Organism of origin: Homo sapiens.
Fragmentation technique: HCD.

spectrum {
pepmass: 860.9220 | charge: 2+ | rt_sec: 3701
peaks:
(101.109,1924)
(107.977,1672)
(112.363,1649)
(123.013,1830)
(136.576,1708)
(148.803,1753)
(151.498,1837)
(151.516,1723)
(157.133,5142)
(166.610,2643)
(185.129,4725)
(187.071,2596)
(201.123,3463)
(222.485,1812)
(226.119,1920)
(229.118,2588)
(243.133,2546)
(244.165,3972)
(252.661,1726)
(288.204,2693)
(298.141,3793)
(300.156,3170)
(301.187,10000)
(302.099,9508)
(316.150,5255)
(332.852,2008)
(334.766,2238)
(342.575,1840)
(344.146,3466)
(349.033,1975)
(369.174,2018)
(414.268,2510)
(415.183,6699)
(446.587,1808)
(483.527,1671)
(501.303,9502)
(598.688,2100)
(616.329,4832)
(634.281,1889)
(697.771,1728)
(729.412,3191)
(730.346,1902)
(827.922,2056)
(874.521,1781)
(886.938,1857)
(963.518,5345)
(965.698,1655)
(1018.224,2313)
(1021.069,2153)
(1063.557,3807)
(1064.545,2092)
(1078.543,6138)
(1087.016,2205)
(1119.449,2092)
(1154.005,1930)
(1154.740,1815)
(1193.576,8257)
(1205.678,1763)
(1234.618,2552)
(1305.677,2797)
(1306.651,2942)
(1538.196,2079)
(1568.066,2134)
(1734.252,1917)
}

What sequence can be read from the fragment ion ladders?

For precursor m/z 860.9220 and charge 2+: neutral mass 1719.829 Da.

y series, read from the C-terminus, starting from water plus a proton (19.018):
y2 244.165: +225.147 = possibly K + P
y3 301.187: +57.022 = G
y4 414.268: +113.081 = L/I
y5 501.303: +87.035 = S
y6 616.329: +115.026 = D
y7 729.412: +113.083 = L/I
y9 963.518: +234.106 = possibly A + Y, or F + S, or H + P
y10 1078.543: +115.025 = D
y11 1193.576: +115.033 = D
y12 1306.651: +113.075 = L/I
MH+ minus the last y ion: 414.19 = a gap of unknown composition

b series read N-terminus first; origin at a proton (1.007):
b2 185.129: +184.122 = possibly A + L/I
b3 300.156: +115.027 = D
b4 415.183: +115.027 = D

These singly charged ions give only part of the sequence: [gap 184.122]DDLDD[gap 234.106]LDSLG[gap 225.147]. L stands for leucine or isoleucine, which have the same mass.

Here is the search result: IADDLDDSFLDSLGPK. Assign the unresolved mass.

Gap 184.122 -> IA (184.121)
Gap 234.106 -> SF (234.100)
Gap 225.147 -> PK (225.148)
Total: 1719.820 Da calculated, 1719.829 Da from the precursor.

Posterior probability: 99%
Peak identities:
a2	157.133
b2	185.129
y2	244.165
LDS-H2O internal	298.141
b3	300.156
y3	301.187
ADD internal	302.099
LDS internal	316.150
DDL internal	344.146
y4	414.268
b4	415.183
y5	501.303
y6	616.329
y7	729.412
y9	963.518
y10	1078.543
y11	1193.576
y12	1306.651